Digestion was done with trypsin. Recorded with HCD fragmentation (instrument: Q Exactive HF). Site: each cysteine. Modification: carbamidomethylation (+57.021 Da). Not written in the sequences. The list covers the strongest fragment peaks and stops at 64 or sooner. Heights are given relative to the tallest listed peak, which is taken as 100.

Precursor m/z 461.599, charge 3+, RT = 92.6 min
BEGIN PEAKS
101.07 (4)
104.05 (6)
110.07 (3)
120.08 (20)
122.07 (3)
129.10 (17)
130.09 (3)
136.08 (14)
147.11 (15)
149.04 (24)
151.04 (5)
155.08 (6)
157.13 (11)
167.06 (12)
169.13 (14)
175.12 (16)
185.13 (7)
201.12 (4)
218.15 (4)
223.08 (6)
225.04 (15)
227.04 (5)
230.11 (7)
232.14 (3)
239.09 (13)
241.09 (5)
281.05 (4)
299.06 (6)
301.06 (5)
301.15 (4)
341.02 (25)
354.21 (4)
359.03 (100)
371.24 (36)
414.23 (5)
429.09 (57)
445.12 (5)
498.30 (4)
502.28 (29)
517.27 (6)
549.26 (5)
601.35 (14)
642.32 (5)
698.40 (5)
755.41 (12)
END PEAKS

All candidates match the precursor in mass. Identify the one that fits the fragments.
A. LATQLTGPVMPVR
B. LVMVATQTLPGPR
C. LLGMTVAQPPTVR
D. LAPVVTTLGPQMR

Option A.

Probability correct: 0.99
Ions assigned:
- imm(Q), 101.07
- imm(M), 104.05
- a2, 157.13
- y1, 175.12
- b2, 185.13
- ATQ internal, 301.15
- y3-NH3, 354.21
- y3, 371.24
- b4, 414.23
- y4, 502.28
- y5, 601.35
- y6, 698.40